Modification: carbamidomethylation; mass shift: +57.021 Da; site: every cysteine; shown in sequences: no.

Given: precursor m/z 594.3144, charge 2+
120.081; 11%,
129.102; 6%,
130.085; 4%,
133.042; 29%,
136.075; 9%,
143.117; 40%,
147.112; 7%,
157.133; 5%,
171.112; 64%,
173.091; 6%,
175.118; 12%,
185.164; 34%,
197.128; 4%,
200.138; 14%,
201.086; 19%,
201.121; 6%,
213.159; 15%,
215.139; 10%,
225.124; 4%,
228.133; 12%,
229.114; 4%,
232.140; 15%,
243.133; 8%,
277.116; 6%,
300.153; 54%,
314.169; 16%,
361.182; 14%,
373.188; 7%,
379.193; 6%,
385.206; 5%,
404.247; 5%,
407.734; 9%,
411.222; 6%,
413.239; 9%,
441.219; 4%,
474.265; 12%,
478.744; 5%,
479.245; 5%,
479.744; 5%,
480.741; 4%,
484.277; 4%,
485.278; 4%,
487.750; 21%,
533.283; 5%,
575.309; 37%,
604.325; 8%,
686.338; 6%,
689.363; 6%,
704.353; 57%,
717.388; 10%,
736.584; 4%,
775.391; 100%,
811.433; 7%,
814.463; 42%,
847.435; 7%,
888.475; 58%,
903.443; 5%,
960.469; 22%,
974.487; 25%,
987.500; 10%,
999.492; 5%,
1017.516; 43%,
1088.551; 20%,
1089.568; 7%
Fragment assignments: 175.12 y1 +R; 232.14 y2 +G; 361.18 y3 +E; 474.27 y4 +L; 575.31 y5 +T; 704.35 y6 +E; 775.39 y7 +A; 888.48 y8 +L; 1017.52 y9 +E; 1088.55 y10 +A; 171.11 b2 +VA; 300.15 b3 +E; 413.24 b4 +L; 484.28 b5 +A; 686.34 y6-H2O; 379.19 y7-H2O++; 143.12 a2; 173.09 int(AE-CO); 197.13 int(TL-H2O); 201.09 int(AE); 215.14 int(TL); 225.12 int(EL-H2O); 243.13 int(EL); 314.17 int(AEL); 385.21 int(AELA)
Best hit: VAELAETLEGR
Estimated probability: 99%
PTMs: none | Chemical formula: C50H86N14O19 | Monoisotopic mass: 1186.6194 Da | Share of listed intensity explained: 61% | Cleavages seen: 10 of 10 | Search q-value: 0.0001 | Protein's organism: Caenorhabditis elegans

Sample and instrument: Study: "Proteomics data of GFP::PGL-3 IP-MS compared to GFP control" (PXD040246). The specimen is from Caenorhabditis elegans. Recorded for this sample: material: embryos; treatment: heat stress (26 °C); extract: GFP-Trap immunoprecipitation. Proteolysis was carried out with trypsin. Fragmentation was carried out by HCD, with Orbitrap Exploris 480 as the instrument.